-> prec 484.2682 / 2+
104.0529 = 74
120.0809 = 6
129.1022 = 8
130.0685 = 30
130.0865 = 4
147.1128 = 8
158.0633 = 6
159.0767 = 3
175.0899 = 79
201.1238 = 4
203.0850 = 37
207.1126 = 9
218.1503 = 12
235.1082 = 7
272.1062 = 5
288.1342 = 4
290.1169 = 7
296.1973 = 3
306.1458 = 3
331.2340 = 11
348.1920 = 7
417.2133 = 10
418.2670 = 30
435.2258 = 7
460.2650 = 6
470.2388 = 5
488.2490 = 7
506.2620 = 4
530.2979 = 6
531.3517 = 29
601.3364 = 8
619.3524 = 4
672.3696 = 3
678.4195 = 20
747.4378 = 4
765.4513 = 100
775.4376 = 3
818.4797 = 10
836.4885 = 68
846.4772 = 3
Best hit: MASFLSLAK [99%]
Molecular formula: C44H74N10O12S
Explained intensity: 85%
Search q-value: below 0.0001
Peak assignments:
104.0529  M immonium
120.0809  F immonium
129.1022  y1-18
130.0865  y1-17
147.1128  y1
159.0767  internal-AS
175.0899  a2
201.1238  y2-17
203.0850  b2
207.1126  internal-SF-28
218.1503  y2
235.1082  internal-SF
272.1062  b3-18
288.1342  internal-ASF-18
290.1169  b3
306.1458  internal-ASF
331.2340  y3
348.1920  internal-SFL
418.2670  y4
435.2258  internal-SFLS
531.3517  y5
678.4195  y6
747.4378  y7-18
765.4513  y7
818.4797  y8-18
836.4885  y8

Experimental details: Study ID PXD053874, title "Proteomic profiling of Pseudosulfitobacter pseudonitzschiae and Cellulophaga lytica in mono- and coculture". The study covers Cellulophaga lytica and Pseudosulfitobacter pseudonitzschiae. Experimental condition: material: cells from agar colonies; medium: RMAR agar (1.2% agar). Proteolysis was carried out with trypsin. Acquisition details: instrument Orbitrap Exploris 480, fragmentation HCD.